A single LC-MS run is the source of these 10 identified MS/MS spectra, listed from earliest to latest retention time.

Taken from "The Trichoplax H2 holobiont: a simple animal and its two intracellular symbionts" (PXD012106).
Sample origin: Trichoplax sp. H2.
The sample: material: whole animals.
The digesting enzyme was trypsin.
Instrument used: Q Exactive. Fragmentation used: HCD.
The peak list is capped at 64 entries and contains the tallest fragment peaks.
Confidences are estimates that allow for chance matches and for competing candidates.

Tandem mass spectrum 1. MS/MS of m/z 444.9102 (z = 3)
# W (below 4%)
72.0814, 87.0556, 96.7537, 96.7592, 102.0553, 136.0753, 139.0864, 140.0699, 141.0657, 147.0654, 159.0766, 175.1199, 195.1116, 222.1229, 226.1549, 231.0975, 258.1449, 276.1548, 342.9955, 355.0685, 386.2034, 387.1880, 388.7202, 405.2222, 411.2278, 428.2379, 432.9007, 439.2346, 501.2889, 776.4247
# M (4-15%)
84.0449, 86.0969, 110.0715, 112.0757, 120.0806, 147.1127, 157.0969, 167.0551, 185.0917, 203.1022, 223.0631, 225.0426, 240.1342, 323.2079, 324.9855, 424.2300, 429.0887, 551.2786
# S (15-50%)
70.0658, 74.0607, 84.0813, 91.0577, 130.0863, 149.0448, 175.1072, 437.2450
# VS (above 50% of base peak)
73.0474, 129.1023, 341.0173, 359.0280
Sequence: TTEKPPKFQEK
Match confidence: 99%
Backbone bonds with an ion: 8 of 10
Protein match: Spectrin beta chain (TRIADDRAFT_32414, B3SAT8)
Protein positions: 325-335
Peak annotations:
mz,ion
147.11,y1
74.06,y1++
276.15,y2
551.28,y4
776.42,y6
388.72,y6++
437.25,y7++
501.29,y8++
411.23,y10+++
203.10,b2
129.10,y1-H2O
130.09,y1-NH3
258.14,y2-H2O
386.20,y3-H2O
387.19,y3-NH3
428.24,y7-H2O++
185.09,b2-H2O
175.11,a2
439.23,precursor-NH3+++
323.21,int(KPP)
70.07,imm P
84.04,imm E-H2O
84.08,imm K-NH3
102.06,imm E
120.08,imm F

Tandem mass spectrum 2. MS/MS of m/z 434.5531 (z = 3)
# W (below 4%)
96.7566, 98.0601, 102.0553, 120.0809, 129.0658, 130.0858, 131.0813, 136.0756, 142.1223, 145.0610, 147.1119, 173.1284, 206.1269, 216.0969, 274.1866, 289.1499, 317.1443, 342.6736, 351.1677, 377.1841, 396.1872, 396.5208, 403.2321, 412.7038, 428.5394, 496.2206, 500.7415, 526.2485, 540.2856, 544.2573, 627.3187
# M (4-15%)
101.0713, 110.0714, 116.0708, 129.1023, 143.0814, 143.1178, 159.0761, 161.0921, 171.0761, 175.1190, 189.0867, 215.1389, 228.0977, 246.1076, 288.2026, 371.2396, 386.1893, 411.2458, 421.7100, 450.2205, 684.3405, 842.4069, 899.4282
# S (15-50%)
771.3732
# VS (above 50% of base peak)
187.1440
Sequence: TLSTGASGSEHVR
Match confidence: 99%
Backbone bonds with an ion: 11 of 12
Protein match: Uncharacterized protein (TRIADDRAFT_58025, B3S2H3)
Protein positions: 121-133
Peak annotations:
mz,ion
175.12,y1
274.19,y2
411.25,y3
206.13,y3++
540.29,y4
627.32,y5
684.34,y6
342.67,y6++
771.37,y7
386.19,y7++
842.41,y8
421.71,y8++
899.43,y9
450.22,y9++
500.74,y10++
544.26,y11++
215.14,b2
377.18,y7-H2O++
412.70,y8-H2O++
187.14,a2
101.07,int(GA-CO)
129.07,int(GA)
131.08,int(TG-CO)
145.06,int(SG)
159.08,int(TG)
161.09,int(ST-CO)
171.08,int(ST-H2O)
189.09,int(ST)
216.10,int(GAS)
228.10,int(STG-H2O)
246.11,int(STG)
317.14,int(STGA)
102.06,imm E
110.07,imm H

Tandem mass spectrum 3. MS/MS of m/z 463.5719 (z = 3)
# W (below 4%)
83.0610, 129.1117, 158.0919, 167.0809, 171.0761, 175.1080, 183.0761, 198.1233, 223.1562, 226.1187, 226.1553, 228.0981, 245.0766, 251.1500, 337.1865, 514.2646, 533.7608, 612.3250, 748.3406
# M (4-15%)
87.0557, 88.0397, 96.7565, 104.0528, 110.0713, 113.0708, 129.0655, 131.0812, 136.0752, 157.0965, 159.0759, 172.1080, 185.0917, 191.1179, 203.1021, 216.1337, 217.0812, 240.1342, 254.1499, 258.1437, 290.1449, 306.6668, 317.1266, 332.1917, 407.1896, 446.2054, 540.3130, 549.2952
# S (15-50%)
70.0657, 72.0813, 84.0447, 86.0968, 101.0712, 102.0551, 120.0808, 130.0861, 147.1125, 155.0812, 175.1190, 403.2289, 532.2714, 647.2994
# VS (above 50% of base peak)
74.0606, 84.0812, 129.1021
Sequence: ASKPGVTTDEIDR
Match confidence: 99%
Backbone bonds with an ion: 8 of 12
Protein match: Methionine aminopeptidase (TRIADDRAFT_55901, B3RW65)
Protein positions: 143-155
Peak annotations:
mz,ion
175.12,y1
290.14,y2
403.23,y3
532.27,y4
647.30,y5
748.34,y6
159.08,b2
540.31,b6
158.09,y1-NH3
514.26,y4-H2O
131.08,a2
240.13,int(GVT-H2O)
254.15,int(PGV)
258.14,int(GVT)
70.07,imm P
72.08,imm V
74.06,imm T
84.04,imm E-H2O
84.08,imm K-NH3
86.10,imm L/I
88.04,imm D
102.06,imm E
129.11,imm R

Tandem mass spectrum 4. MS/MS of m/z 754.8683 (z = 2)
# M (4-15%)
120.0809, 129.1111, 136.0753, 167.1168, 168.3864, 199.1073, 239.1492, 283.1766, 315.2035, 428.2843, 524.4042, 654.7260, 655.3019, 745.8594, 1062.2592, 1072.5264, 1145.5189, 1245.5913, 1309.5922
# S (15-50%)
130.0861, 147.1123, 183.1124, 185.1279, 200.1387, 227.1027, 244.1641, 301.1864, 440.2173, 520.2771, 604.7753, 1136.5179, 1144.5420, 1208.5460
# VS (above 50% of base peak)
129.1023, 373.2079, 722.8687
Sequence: KATPEEM(ox)SVFPEK
Match confidence: 90%
Backbone bonds with an ion: 5 of 12
Protein match: FAD dependent oxidoreductase domain-containing protein (TRIADDRAFT_64116, B3S2T6)
Protein positions: 145-157
Peak annotations:
mz,ion
147.11,y1
373.21,y3
520.28,y4
1208.55,y10
604.78,y10++
1309.59,y11
655.30,y11++
200.14,b2
301.19,b3
1136.52,b10
129.10,y1-H2O
130.09,y1-NH3
1144.54,y10-CH4SO
1245.59,y11-CH4SO
183.11,b2-NH3
283.18,b3-H2O
1072.53,b10-CH4SO
722.87,precursor-CH4SO++
745.86,precursor-H2O++
199.11,int(TP)
227.10,int(PE)
120.08,imm F

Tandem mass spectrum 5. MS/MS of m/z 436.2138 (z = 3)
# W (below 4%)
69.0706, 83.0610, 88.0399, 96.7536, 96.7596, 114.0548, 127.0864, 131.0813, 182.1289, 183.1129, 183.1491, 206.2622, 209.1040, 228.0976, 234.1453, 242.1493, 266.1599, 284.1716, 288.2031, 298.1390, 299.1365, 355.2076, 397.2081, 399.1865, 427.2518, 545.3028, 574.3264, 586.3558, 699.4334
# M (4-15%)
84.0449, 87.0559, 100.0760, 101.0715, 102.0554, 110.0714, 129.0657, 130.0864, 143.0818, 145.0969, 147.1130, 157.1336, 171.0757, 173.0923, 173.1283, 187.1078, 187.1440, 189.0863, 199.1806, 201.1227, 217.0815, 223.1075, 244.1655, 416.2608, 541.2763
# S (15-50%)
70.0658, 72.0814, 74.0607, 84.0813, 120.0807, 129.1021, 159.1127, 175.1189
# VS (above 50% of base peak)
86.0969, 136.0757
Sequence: TDISVSYADAHK
Match confidence: 90%
Backbone bonds with an ion: 5 of 11
Protein match: RRM domain-containing protein (TRIADDRAFT_63986, B3S0L3)
Protein positions: 138-149
Peak annotations:
mz,ion
147.11,y1
74.06,y1++
284.17,y2
355.21,y3
541.28,y5
217.08,b2
129.10,y1-H2O
130.09,y1-NH3
266.16,y2-H2O
399.19,b4-H2O
189.09,a2
159.11,int(SV-CO)
173.13,int(IS-CO)
183.11,int(IS-H2O)
187.11,int(SV)
201.12,int(IS)
209.10,int(AH)
72.08,imm V
84.08,imm K-NH3
86.10,imm L/I
88.04,imm D
110.07,imm H
136.08,imm Y

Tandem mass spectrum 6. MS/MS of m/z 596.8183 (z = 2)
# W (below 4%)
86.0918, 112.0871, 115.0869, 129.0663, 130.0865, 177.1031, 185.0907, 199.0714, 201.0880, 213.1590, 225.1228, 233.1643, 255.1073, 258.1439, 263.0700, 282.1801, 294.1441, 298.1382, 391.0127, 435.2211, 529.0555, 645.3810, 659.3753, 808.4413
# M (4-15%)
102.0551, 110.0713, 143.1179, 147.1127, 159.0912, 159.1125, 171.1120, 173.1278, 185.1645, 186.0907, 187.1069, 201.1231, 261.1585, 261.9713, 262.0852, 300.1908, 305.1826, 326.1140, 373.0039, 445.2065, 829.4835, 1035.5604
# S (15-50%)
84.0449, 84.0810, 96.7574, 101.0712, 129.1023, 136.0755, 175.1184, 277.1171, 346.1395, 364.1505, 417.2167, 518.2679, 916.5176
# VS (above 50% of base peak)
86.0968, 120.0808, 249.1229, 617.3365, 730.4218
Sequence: FESVLVTGANR
Match confidence: 99%
Backbone bonds with an ion: 7 of 10
Protein match: Uncharacterized protein (TRIADDRAFT_56846, B3RWR1)
Protein positions: 6-16
Peak annotations:
mz,ion
175.12,y1
417.22,y4
518.27,y5
617.34,y6
730.42,y7
829.48,y8
916.52,y9
277.12,b2
364.15,b3
346.14,b3-H2O
445.21,b4-H2O
249.12,a2
101.07,int(GA-CO)
129.07,int(GA)
159.11,int(SV-CO)
173.13,int(VT-CO)
185.16,int(VL-CO)
187.11,int(SV)
201.12,int(VT)
213.16,int(VL)
258.14,int(VTG)
282.18,int(SVL-H2O)
300.19,int(SVL)
84.04,imm E-H2O
86.10,imm L/I
102.06,imm E
112.09,imm R-NH3
120.08,imm F

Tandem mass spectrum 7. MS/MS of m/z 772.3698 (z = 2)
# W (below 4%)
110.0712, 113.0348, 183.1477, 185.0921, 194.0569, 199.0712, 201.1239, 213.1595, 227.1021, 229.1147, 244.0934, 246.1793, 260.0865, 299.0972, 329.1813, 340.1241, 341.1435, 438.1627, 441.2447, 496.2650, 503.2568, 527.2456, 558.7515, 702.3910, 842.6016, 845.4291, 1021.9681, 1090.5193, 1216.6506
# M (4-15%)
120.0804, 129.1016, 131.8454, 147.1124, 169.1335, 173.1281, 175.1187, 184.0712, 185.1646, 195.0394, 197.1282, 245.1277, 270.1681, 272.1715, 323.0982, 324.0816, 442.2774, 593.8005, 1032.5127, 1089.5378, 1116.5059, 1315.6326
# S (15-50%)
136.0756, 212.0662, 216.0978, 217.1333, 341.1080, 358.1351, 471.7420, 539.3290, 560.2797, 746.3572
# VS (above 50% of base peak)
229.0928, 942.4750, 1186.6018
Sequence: NNEPFPVWGSGSPR
Match confidence: 99%
Backbone bonds with an ion: 10 of 13
Protein match: GDP-L-fucose synthase (TRIADDRAFT_14880, B3RSB0)
Protein positions: 191-204
Peak annotations:
mz,ion
175.12,y1
272.17,y2
503.26,y5
560.28,y6
746.36,y7
845.43,y8
942.48,y9
471.74,y9++
1089.54,y10
1186.60,y11
593.80,y11++
1315.63,y12
229.09,b2
358.14,b3
212.07,b2-NH3
340.12,b3-H2O
341.11,b3-NH3
438.16,b4-NH3
169.13,int(PV-CO)
185.09,int(SP)
197.13,int(PV)
216.10,int(NE-CO)
217.13,int(PF-CO)
227.10,int(EP)
244.09,int(NE)
245.13,int(PF)
341.14,int(NEP)
120.08,imm F

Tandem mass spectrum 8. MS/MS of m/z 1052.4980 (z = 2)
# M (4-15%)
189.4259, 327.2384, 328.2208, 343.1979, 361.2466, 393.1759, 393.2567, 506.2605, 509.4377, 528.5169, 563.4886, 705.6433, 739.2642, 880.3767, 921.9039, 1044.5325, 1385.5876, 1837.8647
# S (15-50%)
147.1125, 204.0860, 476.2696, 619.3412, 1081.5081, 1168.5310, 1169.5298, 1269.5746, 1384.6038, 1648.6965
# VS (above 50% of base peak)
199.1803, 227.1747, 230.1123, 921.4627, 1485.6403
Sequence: LLTQYTDTSC(cam)PSNFDTIK
Match confidence: 99%
Backbone bonds with an ion: 12 of 17
Protein match: Spectrin beta chain (TRIADDRAFT_33212, B3SCB9)
Protein positions: 1295-1312
Peak annotations:
mz,ion
147.11,y1
361.25,y3
476.27,y4
921.46,y8
1081.51,y9
1168.53,y10
1269.57,y11
1384.60,y12
1485.64,y13
1648.70,y14
227.17,b2
328.22,b3
619.34,b5
880.38,y15-NH3++
199.18,a2
230.11,int(TQ)
343.20,int(LTQ)
393.18,int(TQY)
506.26,int(LTQY)

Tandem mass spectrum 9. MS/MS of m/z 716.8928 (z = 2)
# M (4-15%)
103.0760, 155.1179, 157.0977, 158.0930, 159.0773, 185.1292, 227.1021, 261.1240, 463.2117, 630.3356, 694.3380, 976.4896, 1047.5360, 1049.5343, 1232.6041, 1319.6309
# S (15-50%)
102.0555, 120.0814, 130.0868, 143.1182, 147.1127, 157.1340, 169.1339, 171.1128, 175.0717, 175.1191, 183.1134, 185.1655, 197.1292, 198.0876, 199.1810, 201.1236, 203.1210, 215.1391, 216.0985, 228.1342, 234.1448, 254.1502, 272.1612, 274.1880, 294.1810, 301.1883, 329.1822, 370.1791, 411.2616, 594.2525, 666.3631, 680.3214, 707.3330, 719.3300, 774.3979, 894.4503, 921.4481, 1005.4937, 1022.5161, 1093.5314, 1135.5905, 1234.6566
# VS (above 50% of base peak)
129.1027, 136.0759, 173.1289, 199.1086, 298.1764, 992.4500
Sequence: TPVIQTIEEQFK
Match confidence: 90%
Backbone bonds with an ion: 8 of 11
Protein match: Twinfilin (TRIADDRAFT_50159, B3RUU2)
Protein positions: 262-273
Peak annotations:
mz,ion
147.11,y1
294.18,y2
680.32,y5
894.45,y7
1022.52,y8
1135.59,y9
1234.66,y10
666.36,y11++
199.11,b2
298.18,b3
411.26,b4
129.10,y1-H2O
130.09,y1-NH3
1005.49,y8-NH3
171.11,a2
102.06,imm E
120.08,imm F

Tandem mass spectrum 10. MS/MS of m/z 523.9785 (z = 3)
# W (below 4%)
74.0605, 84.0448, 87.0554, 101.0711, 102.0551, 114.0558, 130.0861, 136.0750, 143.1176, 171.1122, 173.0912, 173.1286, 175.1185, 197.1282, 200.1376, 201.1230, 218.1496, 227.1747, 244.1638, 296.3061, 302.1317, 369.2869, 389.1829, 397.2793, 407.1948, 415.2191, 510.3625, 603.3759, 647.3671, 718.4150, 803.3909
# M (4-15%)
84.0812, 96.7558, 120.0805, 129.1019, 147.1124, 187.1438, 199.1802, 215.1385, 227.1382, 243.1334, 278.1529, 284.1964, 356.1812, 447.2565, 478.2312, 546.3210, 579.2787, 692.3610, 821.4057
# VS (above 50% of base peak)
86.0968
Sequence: ILGILIDNATVGATAK
Match confidence: 99%
Backbone bonds with an ion: 10 of 15
Protein match: Peptidase M24 domain-containing protein (TRIADDRAFT_64279, B3S8A7)
Protein positions: 35-50
Peak annotations:
mz,ion
147.11,y1
74.06,y1++
218.15,y2
447.26,y5
546.32,y6
647.37,y7
718.42,y8
227.17,b2
284.20,b3
397.28,b4
510.36,b5
129.10,y1-H2O
130.09,y1-NH3
200.14,y2-H2O
201.12,y2-NH3
199.18,a2
369.29,a4
143.12,int(LG-CO)
171.11,int(LG)
173.09,int(AT)
84.08,imm K-NH3
86.10,imm L/I
87.06,imm N